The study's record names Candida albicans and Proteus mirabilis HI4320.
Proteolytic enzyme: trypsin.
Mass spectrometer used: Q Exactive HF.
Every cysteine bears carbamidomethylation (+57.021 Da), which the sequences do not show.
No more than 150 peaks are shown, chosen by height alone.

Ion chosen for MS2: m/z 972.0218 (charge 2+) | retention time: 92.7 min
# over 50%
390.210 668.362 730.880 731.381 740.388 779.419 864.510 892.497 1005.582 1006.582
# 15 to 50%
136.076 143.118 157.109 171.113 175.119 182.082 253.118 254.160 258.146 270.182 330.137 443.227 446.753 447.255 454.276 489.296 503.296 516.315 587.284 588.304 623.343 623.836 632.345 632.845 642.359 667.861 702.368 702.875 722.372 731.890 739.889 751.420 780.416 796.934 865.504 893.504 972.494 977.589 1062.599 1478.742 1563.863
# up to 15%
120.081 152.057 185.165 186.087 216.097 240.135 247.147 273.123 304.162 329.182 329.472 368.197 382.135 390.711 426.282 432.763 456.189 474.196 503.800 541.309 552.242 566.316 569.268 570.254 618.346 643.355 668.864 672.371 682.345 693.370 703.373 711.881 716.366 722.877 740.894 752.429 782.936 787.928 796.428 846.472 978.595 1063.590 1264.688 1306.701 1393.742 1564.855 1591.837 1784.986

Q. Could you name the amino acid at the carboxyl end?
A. Y, tyrosine.

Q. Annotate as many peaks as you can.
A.
b8	892.497
b9	1005.582
b7	779.419
b15-NH3^2	731.381
b15-H2O^2	730.880
b15^2+i	740.388
b9+i	1006.582
b13^2+i	668.362
b15^2	739.889
imm. Y	136.076
b8+i	893.504
b6	642.359
b12^2	632.345
a9	977.589
int LG	171.113
b7+i	780.416
b13^2	667.861
y1	182.082
int LG-CO	143.118
a16	1563.863
y2	253.118
b10	1062.599
b16^2+i	796.934
b14-NH3^2	702.875
b12-H2O^2	623.343
a7	751.420
b12-NH3^2	623.836
b14-H2O^2	702.368
b4	454.276
b9^2	503.296
int GIV	270.182
b12^2+i	632.845
b2	254.160
int LGS	258.146
b15^2+2i	740.894
b11-H2O^2	566.316
int ASG	216.097
b14-NH3^2+i	703.373
a9+i	978.595
b9^2+i	503.800
a16+i	1564.855
a4	426.282
b16^2	796.428
b16-NH3^2	787.928
b16	1591.837
int ASGI	329.182
a7+i	752.429
b5	541.309
b13^2+2i	668.864
int LGS-H2O	240.135
int NA	186.087

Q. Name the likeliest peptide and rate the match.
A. RPSISTHLLGSNASGIVAY
Confidence: 99%
Runners-up: n/a

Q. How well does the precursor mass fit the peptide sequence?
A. theoretical_mz=972.0209; error=+0.9 ppm.

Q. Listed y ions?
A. y1 and y2.

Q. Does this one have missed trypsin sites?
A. It has none.